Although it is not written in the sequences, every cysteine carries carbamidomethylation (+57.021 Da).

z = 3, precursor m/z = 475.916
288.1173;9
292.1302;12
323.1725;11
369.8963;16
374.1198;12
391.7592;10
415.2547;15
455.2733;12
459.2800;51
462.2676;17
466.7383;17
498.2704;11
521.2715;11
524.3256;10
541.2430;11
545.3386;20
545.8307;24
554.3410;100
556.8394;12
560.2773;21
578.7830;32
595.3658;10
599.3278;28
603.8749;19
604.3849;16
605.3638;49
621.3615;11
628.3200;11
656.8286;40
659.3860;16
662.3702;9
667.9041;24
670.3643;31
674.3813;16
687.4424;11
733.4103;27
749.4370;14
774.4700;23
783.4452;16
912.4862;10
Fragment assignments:
462.2676,y4
599.3278,y5 +H
670.3643,y6 +A
783.4452,y7 +L
912.4862,y8 +E
521.2715,y9(2+) +E
578.7830,y10(2+) +D
628.3200,y11(2+) +V
656.8286,y12(2+) +G
374.1198,internal DEE
Peptide: LGVDEELAHSSIR
Estimated probability: 0.99
Not ruled out: none found
Mods: none
Formula: C60H100N18O22
Share of listed intensity explained: 26%
Backbone bonds with an ion: 9 of 12
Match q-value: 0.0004
Precursor neutral mass: 1424.726 Da
Termini: one end was not made by the enzyme
Stretches of unproven order: S10-R13

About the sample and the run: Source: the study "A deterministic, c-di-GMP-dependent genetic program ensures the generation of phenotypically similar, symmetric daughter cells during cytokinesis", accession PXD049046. The sample originates from Myxococcus xanthus. Experimental condition: material: cells; treatment: biotin 100 µM and cephalexin 35 µg/ml; time: 4 h; medium: 1% CTT liquid medium; extract: streptavidin enrichment of biotinylated proteins, on-bead tryptic digest. The proteins had been digested by trypsin. For these measurements the instrument was Orbitrap Exploris 480 and fragmentation was done by HCD.